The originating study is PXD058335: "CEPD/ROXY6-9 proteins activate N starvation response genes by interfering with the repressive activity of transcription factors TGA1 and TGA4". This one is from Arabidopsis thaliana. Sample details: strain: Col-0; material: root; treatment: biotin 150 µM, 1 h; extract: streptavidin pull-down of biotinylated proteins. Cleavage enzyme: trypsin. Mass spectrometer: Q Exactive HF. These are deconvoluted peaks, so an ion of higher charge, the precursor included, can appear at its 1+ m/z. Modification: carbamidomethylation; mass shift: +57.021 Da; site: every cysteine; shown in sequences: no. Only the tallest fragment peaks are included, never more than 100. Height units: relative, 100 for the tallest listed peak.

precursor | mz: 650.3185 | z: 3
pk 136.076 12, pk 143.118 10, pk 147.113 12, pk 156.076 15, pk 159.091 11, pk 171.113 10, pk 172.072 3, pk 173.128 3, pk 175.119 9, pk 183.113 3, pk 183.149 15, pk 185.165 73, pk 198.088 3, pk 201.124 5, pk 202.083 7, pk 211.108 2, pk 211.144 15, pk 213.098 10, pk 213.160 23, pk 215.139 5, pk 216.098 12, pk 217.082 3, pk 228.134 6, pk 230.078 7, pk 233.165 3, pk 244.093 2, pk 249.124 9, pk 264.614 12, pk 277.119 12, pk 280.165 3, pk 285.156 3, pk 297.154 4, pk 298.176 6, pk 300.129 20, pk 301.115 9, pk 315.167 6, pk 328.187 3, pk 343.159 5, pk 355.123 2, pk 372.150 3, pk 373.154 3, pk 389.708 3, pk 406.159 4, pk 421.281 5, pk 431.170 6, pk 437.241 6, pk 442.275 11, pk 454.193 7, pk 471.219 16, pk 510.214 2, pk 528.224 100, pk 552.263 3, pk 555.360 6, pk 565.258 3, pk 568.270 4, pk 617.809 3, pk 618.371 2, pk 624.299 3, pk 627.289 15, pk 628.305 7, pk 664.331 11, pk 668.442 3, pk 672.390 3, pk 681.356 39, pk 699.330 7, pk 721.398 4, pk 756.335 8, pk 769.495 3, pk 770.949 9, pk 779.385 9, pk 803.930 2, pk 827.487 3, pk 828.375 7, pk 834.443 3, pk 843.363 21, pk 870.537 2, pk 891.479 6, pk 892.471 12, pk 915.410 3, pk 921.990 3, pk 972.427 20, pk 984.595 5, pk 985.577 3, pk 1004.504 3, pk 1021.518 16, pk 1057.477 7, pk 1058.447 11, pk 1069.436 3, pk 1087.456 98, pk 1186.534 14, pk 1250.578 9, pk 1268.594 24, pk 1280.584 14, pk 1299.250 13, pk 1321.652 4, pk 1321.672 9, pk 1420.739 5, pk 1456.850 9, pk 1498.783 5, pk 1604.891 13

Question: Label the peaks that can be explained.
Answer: 156.076 -> y(1) +H, 213.098 -> y(2) +G, 300.129 -> y(3) +S, 431.170 -> y(4) +M, 528.224 -> y(5) +P, 264.614 -> y(5)++, 627.289 -> y(6) +V, 756.335 -> y(7) +E, 843.363 -> y(8) +S, 1058.447 -> y(10) +SQ, 1268.594 -> y(12) +PL, 171.113 -> b(2) +VA, 285.156 -> b(3) +N, 471.219 -> b(5) +GE, 568.270 -> b(6) +P, 681.356 -> b(7) +L, 891.479 -> b(9) +PL, 510.214 -> y(5)-H2O, 1250.578 -> y(12)-H2O, 454.193 -> b(5)-NH3, 664.331 -> b(7)-NH3, 143.118 -> a(2), 280.165 -> internal PLS-H2O, 298.176 -> internal PLS, 301.115 -> internal NGE, 372.150 -> internal ANGE, 373.154 -> internal PMSG, 421.281 -> internal PLPL, 437.241 -> internal EPLP

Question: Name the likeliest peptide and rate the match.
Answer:
1. VANGEPLPLSQSEVPMSGH [99%]